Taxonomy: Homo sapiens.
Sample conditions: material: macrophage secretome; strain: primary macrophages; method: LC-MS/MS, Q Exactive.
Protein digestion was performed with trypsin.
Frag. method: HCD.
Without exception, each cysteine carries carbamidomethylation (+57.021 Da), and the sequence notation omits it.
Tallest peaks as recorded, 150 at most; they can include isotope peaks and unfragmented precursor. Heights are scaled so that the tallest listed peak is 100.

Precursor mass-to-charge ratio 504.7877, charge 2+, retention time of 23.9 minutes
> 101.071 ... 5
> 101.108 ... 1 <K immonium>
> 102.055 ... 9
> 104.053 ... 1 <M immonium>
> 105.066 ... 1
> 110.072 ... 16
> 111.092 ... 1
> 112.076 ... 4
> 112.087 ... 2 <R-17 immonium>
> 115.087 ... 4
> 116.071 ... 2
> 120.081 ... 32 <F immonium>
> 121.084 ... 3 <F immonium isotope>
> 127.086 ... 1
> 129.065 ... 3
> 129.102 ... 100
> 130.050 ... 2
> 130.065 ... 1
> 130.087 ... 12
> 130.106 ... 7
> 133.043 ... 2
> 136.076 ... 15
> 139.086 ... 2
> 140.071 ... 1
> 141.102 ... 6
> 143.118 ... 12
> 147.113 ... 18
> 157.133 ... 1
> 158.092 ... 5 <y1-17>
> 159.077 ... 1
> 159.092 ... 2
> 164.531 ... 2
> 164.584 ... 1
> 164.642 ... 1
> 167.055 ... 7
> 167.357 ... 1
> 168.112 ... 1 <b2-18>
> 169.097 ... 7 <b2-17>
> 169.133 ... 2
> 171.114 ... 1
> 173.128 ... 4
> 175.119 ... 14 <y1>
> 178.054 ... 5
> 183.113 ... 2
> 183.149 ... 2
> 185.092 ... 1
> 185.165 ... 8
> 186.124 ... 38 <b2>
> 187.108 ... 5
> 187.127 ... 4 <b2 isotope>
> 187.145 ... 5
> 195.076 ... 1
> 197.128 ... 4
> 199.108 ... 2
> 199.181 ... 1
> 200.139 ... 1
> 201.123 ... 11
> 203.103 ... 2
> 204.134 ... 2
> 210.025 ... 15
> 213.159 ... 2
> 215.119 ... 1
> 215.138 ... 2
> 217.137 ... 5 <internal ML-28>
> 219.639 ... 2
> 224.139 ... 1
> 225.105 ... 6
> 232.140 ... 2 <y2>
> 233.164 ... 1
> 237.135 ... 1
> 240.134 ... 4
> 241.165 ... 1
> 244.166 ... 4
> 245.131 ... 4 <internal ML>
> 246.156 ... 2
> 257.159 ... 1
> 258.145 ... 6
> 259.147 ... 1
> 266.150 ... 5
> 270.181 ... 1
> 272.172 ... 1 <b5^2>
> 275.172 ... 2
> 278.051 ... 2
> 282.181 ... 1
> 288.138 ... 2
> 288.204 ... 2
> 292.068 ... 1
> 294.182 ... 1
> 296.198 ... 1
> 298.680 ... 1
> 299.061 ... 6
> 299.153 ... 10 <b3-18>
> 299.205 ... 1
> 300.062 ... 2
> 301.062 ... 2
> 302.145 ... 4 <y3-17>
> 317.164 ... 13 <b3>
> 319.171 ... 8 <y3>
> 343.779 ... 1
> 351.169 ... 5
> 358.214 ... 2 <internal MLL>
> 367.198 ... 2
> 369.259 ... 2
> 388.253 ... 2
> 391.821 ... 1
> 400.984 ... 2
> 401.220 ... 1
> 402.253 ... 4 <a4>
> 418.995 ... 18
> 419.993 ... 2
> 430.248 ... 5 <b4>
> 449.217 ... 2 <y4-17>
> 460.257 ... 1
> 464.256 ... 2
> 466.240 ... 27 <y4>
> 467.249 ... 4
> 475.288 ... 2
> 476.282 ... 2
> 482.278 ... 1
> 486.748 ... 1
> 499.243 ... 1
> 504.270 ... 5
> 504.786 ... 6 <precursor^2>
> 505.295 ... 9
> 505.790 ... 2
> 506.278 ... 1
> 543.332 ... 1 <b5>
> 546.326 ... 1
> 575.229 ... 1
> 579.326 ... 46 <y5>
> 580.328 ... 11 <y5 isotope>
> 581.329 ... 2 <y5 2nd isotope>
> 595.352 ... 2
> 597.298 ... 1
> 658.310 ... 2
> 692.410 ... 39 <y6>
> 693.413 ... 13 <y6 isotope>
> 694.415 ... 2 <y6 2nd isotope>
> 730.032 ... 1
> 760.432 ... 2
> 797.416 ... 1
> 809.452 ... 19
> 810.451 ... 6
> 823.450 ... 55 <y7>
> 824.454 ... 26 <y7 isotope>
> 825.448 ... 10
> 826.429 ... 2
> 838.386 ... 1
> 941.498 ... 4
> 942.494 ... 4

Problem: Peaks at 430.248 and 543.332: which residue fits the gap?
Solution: Spacing 113.084 -> leucine or isoleucine (L/I), residue mass 113.084.

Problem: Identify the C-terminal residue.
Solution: Arginine (R).

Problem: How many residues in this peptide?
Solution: Peptide length = 9 residues.

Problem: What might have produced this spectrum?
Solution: GKMLLFSGR
Estimated confidence: high, 99%
Next best: none

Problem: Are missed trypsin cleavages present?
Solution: Missed cleavages: 1; C-terminal to K2.